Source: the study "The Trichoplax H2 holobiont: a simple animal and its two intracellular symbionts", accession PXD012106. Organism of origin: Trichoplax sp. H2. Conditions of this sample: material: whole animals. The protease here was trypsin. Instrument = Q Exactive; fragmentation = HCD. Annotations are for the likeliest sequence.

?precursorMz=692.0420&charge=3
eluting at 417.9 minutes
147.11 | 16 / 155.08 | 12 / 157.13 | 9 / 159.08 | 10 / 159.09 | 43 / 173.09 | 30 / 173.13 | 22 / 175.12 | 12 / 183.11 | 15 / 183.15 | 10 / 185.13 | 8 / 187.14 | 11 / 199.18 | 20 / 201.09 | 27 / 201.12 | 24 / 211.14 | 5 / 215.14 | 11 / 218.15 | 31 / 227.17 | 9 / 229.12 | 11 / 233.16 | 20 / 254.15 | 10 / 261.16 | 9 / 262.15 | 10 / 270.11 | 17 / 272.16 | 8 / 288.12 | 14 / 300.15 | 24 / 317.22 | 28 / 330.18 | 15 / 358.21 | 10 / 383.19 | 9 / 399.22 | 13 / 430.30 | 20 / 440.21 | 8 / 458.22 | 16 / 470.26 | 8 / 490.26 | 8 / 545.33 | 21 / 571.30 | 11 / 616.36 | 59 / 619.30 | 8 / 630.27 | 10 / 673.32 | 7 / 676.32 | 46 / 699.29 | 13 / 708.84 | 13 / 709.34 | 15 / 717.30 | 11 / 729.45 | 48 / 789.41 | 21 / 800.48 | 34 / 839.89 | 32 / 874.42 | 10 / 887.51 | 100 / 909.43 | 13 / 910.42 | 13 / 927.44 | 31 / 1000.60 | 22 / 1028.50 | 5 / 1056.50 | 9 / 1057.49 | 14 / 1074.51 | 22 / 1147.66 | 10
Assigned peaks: y9 887.51 | y6 616.36 | y7 729.45 | y8 800.48 | b9 927.44 | y2 218.15 | a2 173.09 | y3 317.22 | b2 201.09 | y2-NH3 201.12 | int(LAD) 300.15 | b10 1074.51 | y10 1000.60 | y5 545.33 | int(LF-CO) 233.16 | y4 430.30 | b3-H2O 270.11 | y1 147.11 | b10-NH3 1057.49 | b3 288.12 | b9-NH3 910.42 | b7-H2O 699.29 | int(ADIV) 399.22 | b9-H2O 909.43 | int(DI) 229.12 | b7 717.30 | int(PL-CO) 183.15 | int(PLF) 358.21 | y11 1147.66 | b6 630.27 | int(ISA-H2O) 254.15 | int(SA) 159.08 | int(AL-CO) 157.13 | int(LF) 261.16 | b10-H2O 1056.50 | b4-H2O 383.19 | int(ISA) 272.16 | int(AL) 185.13 | int(PL) 211.14
Top hit: AESLNDSPLFISALADIVAK
Assignment confidence: 0.99
Modified residues: none
Chemical formula: C93H152N22O31
Theoretical neutral mass: 2073.0994 Da
Precursor error: +2.3 ppm
Explained intensity: 67%
Source protein: Ferrochelatase (TRIADDRAFT_50124, B3RU18)
Order taken from the database: A1-E2, L4-D6, P8-L9